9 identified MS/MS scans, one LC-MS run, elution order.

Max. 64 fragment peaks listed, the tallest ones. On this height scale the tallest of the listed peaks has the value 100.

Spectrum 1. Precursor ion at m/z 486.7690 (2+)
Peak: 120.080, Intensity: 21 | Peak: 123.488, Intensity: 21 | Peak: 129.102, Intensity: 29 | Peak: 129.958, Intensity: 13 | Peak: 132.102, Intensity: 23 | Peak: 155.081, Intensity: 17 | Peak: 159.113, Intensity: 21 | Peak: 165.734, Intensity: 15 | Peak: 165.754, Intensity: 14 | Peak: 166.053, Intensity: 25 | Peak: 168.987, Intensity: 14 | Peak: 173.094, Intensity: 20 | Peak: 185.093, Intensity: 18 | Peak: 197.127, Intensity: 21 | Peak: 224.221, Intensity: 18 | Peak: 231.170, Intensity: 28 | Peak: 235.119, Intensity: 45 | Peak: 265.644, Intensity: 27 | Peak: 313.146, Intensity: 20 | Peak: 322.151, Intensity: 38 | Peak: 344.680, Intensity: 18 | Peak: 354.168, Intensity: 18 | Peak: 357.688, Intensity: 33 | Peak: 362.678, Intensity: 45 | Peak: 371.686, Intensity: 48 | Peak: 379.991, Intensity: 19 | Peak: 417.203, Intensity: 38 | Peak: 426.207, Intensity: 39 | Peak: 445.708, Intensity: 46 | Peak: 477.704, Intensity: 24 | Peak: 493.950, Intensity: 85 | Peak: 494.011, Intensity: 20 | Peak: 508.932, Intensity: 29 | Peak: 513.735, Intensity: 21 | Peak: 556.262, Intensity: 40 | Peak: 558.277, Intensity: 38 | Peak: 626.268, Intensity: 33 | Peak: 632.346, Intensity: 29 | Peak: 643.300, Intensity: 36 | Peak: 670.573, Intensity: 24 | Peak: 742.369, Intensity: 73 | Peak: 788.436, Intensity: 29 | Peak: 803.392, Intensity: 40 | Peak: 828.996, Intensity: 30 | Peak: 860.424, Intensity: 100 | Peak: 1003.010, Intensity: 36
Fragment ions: y1 (132.102), y2 (231.170), y7 (788.436), b2 (185.093), b3 (322.151), b5 (556.262), b6 (643.300), b7 (742.369), b7++ (371.686), b6-H2O++ (313.146), b7-H2O++ (362.678)
Match: SPHPHSVVL
Posterior probability: 99%
Competing matches: -
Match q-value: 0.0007
Organism: Homo sapiens

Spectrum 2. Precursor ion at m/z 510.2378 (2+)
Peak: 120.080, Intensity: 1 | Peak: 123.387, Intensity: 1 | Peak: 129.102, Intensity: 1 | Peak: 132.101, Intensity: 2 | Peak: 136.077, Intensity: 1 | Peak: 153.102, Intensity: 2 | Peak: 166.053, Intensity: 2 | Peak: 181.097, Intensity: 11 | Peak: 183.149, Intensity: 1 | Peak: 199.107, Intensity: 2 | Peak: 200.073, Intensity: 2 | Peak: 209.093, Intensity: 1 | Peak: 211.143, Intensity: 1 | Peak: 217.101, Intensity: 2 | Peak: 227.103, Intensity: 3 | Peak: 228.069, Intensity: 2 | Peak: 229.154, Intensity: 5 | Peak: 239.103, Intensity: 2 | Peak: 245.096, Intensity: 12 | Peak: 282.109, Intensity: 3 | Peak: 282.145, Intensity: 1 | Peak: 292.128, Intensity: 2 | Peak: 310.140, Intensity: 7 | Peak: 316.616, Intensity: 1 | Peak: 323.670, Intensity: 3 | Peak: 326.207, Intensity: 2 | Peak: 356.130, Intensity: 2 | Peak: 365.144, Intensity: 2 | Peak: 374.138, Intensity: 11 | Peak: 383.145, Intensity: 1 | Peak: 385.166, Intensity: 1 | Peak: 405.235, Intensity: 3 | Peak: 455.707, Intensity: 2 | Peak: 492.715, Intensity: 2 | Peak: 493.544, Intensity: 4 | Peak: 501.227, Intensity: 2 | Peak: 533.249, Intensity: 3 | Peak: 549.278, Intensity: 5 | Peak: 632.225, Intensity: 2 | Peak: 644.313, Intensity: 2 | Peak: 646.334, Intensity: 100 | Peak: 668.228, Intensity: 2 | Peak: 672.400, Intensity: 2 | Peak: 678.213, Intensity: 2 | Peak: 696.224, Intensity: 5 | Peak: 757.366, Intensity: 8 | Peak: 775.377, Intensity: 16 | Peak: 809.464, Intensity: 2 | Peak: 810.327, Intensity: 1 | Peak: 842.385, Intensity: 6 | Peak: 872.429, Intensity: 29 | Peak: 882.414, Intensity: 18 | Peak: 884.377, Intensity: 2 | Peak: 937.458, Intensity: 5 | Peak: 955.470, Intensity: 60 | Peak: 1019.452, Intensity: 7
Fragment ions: y1 (132.101), y5 (549.278), y6 (646.334), y6++ (323.670), y7 (775.377), y8 (872.429), b2 (245.096), b3 (374.138), y7-H2O (757.366), b2-CH4SO (181.097), b3-CH4SO (310.140), b3-H2O (356.130), a2 (217.101), parent-H2O++ (501.227), int(PE-CO) (199.107), int(PE-H2O) (209.093), int(PE) (227.103)
Match: M[Oxidation]PEPASRCL
Posterior probability: 99%
Competing matches: -
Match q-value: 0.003
Organism: Homo sapiens

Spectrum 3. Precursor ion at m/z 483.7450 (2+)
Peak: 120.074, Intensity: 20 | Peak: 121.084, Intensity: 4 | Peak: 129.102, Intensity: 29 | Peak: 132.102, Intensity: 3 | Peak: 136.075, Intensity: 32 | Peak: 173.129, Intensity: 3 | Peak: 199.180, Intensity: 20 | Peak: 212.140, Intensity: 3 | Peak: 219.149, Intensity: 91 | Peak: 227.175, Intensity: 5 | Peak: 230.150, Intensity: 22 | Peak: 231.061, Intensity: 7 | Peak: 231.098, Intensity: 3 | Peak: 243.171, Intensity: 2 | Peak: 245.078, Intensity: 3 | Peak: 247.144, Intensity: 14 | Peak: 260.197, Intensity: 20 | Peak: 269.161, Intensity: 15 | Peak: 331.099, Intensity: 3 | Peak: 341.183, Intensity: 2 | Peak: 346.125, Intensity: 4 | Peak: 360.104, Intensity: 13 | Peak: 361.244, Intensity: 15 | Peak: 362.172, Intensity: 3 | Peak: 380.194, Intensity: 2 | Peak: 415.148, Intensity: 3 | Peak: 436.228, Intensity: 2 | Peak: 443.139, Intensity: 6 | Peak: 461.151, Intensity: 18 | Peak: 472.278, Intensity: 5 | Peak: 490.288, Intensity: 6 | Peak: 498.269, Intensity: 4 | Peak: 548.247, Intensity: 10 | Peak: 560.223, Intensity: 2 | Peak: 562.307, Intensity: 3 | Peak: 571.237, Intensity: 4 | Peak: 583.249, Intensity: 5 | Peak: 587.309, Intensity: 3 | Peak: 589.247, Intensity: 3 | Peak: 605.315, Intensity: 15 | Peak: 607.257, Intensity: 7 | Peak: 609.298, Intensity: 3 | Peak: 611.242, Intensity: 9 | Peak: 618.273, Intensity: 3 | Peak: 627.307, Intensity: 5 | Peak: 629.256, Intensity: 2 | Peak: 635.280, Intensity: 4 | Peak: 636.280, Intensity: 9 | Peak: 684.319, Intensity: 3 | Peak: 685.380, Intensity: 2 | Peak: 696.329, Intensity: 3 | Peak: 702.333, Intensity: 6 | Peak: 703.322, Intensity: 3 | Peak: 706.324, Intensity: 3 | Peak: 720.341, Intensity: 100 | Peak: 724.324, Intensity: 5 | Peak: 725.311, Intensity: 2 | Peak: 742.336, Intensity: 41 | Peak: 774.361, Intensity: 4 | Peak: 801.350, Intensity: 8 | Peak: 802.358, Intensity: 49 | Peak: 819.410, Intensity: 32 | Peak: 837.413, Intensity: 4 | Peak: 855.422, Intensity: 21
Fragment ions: y1 (132.102), y2 (260.197), y3 (361.244), y4 (490.288), y5 (605.315), y6 (720.341), y7 (819.410), b2 (247.144), b3 (362.172), y2-NH3 (243.171), y4-H2O (472.278), y5-H2O (587.309), y6-H2O (702.333), a2 (219.149), int(TK-H2O) (212.140), int(TK) (230.150), int(DD) (231.061), int(ET) (231.098), int(DE) (245.078), int(DET) (346.125), int(DDE) (360.104), int(DDET) (461.151)
Match: FVDDETKL
Posterior probability: 99%
Competing matches: -
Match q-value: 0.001

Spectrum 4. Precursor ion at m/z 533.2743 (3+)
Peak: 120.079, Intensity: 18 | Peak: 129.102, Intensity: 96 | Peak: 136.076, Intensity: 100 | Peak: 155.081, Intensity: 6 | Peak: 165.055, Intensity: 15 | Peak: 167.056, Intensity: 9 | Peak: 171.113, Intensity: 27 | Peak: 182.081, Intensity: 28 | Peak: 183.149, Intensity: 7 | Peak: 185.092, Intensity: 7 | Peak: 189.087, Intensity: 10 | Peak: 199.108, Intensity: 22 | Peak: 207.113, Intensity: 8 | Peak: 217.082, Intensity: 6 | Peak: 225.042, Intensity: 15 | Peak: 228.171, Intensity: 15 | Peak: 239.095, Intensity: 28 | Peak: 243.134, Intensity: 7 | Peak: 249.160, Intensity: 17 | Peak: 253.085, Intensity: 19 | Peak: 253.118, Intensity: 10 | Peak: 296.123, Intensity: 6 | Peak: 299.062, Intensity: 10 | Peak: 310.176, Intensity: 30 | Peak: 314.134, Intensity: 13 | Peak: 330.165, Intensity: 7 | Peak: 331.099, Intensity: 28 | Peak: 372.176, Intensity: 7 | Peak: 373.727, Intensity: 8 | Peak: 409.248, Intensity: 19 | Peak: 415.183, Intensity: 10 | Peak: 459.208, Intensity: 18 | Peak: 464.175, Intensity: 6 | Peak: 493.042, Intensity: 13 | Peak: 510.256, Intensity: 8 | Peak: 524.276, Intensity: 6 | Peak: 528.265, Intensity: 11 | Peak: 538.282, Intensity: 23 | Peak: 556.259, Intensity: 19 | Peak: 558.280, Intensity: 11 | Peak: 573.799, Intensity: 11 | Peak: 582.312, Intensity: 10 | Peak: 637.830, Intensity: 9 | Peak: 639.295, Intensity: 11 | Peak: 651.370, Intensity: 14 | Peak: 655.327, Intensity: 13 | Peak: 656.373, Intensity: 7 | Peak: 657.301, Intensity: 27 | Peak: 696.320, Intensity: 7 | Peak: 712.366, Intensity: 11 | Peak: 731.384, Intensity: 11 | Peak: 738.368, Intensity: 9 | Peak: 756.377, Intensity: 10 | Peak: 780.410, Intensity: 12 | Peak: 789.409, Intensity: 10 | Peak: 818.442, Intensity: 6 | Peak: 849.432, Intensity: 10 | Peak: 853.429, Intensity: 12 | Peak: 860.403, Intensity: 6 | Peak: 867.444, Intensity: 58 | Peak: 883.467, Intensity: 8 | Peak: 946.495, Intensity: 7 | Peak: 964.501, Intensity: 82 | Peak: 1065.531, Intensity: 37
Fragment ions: y2 (253.118), b7 (818.442), b8 (946.495), b9++ (538.282), b10++ (573.799), b11++ (637.830), b2-NH3 (199.108), F immonium (120.079), Y immonium (136.076)
Match: SKRAVEFQEAQAYA
Posterior probability: 90%
Competing matches: -
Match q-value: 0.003
Organism: Homo sapiens

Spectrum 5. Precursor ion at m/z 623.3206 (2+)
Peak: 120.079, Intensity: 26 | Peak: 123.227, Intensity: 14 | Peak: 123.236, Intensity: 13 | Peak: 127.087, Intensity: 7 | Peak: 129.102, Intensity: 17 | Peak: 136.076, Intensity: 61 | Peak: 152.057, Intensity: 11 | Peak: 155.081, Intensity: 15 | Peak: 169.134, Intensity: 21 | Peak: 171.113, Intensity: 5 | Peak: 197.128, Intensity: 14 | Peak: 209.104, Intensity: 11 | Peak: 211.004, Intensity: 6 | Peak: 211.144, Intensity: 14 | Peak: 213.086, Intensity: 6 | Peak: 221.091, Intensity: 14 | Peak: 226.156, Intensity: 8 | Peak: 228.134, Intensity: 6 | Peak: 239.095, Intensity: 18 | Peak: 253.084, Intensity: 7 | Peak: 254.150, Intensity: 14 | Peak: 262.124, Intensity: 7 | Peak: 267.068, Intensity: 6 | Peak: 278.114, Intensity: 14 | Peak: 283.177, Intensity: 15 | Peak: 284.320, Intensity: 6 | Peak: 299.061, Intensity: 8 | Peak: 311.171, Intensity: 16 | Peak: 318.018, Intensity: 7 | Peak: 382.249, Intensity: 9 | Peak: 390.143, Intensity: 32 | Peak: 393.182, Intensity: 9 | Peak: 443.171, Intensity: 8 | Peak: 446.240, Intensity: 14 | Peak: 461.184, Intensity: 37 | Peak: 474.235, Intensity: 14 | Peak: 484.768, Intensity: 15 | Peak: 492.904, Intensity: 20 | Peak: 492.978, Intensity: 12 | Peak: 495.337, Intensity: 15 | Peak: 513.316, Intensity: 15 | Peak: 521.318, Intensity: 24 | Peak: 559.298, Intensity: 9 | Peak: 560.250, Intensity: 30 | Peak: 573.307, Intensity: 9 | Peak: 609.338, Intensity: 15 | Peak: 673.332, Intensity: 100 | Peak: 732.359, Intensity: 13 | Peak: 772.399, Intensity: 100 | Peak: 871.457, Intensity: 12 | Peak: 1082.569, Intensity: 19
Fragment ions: y2 (253.084), y3 (390.143), y4 (461.184), y5 (560.250), y6 (673.332), y7 (772.399), y8 (871.457), y9++ (484.768), y11 (1082.569), b2 (221.091), b3 (278.114), b5 (474.235), b6 (573.307), y4-H2O (443.171), y6-CH4SO (609.338), a5 (446.240), int(GP-CO) (127.087), int(GP) (155.081), int(PV-CO) (169.134), int(VA) (171.113), int(PV) (197.128), int(AH) (209.104), int(GPV) (254.150), int(GGPV) (311.171), Y immonium (136.076)
Match: YGGPVVLVAHSM[Oxidation]
Posterior probability: 99%
Competing matches: -
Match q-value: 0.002
Organism: Homo sapiens

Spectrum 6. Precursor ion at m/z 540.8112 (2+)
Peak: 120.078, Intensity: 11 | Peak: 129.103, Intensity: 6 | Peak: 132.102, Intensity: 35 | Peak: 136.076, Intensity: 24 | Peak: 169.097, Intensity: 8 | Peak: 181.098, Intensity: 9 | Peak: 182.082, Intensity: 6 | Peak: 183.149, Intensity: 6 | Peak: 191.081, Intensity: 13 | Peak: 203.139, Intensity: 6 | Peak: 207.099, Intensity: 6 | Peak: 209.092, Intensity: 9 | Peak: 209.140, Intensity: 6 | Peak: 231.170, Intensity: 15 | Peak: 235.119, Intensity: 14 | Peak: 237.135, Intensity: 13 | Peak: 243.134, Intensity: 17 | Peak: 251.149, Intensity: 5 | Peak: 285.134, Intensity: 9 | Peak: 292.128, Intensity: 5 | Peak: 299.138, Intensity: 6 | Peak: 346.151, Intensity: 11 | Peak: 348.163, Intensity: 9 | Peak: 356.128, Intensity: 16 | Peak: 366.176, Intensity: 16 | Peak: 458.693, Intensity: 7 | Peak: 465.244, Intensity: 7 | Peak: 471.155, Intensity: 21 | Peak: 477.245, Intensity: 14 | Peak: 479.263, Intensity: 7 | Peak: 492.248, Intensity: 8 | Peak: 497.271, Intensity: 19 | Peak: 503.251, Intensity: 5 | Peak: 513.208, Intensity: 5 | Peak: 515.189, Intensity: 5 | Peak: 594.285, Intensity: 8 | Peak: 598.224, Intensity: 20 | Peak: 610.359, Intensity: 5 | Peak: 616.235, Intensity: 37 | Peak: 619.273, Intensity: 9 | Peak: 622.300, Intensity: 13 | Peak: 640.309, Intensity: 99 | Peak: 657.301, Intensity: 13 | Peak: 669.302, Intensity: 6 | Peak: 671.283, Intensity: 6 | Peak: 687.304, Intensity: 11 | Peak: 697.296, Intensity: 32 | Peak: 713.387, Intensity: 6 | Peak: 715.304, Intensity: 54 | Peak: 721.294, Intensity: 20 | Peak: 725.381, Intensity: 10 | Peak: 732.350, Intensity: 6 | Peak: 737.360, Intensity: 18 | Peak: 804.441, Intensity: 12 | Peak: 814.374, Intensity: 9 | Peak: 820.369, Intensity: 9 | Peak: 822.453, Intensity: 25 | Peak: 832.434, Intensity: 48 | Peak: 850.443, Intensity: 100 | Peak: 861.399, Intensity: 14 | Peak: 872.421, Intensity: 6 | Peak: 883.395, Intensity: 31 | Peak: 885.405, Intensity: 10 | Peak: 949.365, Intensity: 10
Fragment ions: y1 (132.102), y2 (231.170), b2 (235.119), b4 (477.245), b5 (640.309), b6 (737.360), b7 (850.443), b3-H2O (346.151), b5-H2O (622.300), b7-H2O (832.434), a7 (822.453), int(PEIY) (503.251), int(PEIYPL) (713.387), Y immonium (136.076)
Match: HPEIYPLVL
Posterior probability: 99%
Competing matches: -
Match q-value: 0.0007
Organism: Homo sapiens

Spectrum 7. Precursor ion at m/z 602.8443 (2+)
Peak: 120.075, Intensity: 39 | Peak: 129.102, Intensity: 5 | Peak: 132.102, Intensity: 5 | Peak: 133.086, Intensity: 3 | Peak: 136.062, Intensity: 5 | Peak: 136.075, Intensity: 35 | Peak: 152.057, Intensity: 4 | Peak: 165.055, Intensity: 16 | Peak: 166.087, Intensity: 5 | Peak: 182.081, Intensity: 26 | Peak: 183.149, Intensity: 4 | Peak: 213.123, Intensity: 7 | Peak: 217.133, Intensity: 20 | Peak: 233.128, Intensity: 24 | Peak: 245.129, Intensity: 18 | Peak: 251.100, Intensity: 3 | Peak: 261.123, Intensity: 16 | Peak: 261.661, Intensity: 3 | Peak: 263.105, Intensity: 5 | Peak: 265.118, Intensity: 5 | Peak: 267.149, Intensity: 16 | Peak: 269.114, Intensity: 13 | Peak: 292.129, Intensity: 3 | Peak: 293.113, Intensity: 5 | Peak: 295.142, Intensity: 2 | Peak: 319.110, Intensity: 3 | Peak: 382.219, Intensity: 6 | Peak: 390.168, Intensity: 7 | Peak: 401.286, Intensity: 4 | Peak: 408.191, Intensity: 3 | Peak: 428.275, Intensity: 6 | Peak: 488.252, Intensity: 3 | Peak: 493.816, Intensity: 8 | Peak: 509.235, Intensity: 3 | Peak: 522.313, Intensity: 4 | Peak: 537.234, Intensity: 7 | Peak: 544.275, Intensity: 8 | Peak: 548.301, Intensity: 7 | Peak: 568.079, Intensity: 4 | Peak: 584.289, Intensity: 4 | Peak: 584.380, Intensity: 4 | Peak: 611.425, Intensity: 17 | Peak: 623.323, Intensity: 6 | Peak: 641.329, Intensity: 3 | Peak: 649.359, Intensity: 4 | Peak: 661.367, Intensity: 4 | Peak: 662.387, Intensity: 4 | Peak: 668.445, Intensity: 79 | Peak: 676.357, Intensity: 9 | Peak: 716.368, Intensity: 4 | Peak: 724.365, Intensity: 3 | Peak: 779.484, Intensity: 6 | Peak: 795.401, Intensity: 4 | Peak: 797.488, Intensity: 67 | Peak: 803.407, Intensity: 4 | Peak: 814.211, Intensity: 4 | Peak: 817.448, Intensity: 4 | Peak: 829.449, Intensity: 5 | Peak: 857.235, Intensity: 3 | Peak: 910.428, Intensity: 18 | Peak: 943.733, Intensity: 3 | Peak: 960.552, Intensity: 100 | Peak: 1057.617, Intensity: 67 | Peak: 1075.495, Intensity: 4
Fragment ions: y1 (132.102), y3 (401.286), y5 (611.425), y6 (668.445), y7 (797.488), y8 (960.552), b2 (245.129), b3 (408.191), b4 (537.234), y7-H2O (779.484), a2 (217.133), int(PY-CO) (233.128), int(PY) (261.123), int(YE-CO) (265.118), int(YE) (293.113), int(PYE) (390.168), Y immonium (136.075)
Match: FPYEGPLRLL
Posterior probability: 99%
Competing matches: -
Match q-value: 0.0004
Organism: Homo sapiens

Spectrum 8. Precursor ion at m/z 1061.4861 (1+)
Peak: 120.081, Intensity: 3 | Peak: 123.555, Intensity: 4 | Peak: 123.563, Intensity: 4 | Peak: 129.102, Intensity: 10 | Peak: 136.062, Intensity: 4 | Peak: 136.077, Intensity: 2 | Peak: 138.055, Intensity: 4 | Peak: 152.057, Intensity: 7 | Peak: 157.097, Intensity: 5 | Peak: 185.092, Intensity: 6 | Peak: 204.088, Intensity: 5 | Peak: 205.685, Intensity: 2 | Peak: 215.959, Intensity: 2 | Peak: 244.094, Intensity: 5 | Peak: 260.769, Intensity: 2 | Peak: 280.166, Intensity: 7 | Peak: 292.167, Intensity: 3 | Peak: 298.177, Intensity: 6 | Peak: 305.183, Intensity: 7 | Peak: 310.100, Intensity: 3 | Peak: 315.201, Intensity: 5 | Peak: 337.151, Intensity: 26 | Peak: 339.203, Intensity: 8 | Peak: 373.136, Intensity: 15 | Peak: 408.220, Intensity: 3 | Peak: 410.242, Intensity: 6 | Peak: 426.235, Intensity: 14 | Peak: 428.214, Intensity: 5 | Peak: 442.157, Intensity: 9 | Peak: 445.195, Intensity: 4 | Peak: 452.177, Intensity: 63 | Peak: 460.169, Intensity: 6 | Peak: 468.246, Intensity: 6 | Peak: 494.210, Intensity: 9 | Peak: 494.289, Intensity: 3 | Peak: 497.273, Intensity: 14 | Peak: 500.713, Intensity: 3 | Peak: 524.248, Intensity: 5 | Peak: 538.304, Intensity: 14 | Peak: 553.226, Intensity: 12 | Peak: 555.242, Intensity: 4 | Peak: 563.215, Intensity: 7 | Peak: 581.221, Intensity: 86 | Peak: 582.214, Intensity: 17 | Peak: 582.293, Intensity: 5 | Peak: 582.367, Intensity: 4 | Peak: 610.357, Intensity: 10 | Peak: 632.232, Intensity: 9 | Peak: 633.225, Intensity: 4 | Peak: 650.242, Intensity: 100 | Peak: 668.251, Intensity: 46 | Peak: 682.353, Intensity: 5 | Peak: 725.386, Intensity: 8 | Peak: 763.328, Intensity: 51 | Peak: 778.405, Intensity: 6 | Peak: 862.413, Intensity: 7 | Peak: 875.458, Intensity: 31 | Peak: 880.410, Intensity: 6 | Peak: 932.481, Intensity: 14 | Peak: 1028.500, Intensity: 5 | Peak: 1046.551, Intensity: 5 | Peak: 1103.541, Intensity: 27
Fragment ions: b3 (337.151), b4 (452.177), b5 (581.221), b6 (668.251), b8 (880.410), b5-H2O (563.215), b6-H2O (650.242), b7-H2O (763.328), a5 (553.226), int(QD) (244.094), int(QDE) (373.136), int(DESL) (445.195), int(QDES) (460.169), Y immonium (136.077)
Match: [Gln->pyro-Glu]-QPQDESLVY
Posterior probability: 99%
Competing matches: -
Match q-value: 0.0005

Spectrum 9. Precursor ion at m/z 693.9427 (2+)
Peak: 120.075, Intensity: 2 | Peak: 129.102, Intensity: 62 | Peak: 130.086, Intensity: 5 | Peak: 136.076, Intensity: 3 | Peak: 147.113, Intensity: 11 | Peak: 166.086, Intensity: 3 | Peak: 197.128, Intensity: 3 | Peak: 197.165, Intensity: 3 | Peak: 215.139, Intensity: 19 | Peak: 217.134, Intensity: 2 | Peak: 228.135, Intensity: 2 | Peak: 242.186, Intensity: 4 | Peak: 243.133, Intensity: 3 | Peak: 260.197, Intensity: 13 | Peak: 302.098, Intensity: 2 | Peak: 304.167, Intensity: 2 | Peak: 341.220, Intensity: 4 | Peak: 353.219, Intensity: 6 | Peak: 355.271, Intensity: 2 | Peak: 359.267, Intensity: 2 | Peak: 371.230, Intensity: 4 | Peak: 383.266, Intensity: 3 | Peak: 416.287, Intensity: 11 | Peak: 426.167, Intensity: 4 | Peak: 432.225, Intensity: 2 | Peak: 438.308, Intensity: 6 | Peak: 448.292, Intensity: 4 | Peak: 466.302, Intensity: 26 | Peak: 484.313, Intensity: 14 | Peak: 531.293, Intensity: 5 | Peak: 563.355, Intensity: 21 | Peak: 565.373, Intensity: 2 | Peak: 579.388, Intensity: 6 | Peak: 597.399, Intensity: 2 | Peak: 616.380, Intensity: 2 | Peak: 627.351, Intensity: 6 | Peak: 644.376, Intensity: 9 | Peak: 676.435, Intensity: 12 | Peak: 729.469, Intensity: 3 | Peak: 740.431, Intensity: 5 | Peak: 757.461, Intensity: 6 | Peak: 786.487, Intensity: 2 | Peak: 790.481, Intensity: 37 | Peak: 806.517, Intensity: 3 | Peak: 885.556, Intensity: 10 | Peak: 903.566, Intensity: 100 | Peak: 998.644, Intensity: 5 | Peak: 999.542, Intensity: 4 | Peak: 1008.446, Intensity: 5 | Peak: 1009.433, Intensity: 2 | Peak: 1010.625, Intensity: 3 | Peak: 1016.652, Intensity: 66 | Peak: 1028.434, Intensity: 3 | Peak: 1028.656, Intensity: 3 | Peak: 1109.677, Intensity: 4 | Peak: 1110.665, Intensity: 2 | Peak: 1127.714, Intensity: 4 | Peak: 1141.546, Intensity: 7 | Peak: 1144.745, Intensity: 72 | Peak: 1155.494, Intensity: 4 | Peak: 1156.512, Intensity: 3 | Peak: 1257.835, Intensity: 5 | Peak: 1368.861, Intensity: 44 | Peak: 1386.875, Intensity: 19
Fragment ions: y1 (147.113), y2 (260.197), y3 (359.267), y4 (416.287), y5 (563.355), y6 (676.435), y7 (790.481), y8 (903.566), y9 (1016.652), y10 (1144.745), y11 (1257.835), b2 (243.133), b3 (371.230), b4 (484.313), b5 (597.399), y1-H2O (129.102), y1-NH3 (130.086), y2-H2O (242.186), y10-NH3 (1127.714), b3-H2O (353.219), b4-H2O (466.302), b5-H2O (579.388), b7-H2O (806.517), b10-H2O (1109.677), b10-NH3 (1110.665), a2 (215.139), parent (1386.875), int(LN) (228.135), int(FGV) (304.167), int(ILN) (341.220), int(IKI) (355.271), int(NIFG) (432.225)
Match: EIKILNIFGVIK
Posterior probability: 99%
Competing matches: -
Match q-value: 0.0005
Organism: Homo sapiens

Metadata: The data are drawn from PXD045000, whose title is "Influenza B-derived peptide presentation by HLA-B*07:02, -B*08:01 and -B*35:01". The sample was obtained from Homo sapiens. Enzyme field: none; sample not digested. Acquisition instrument: Q Exactive.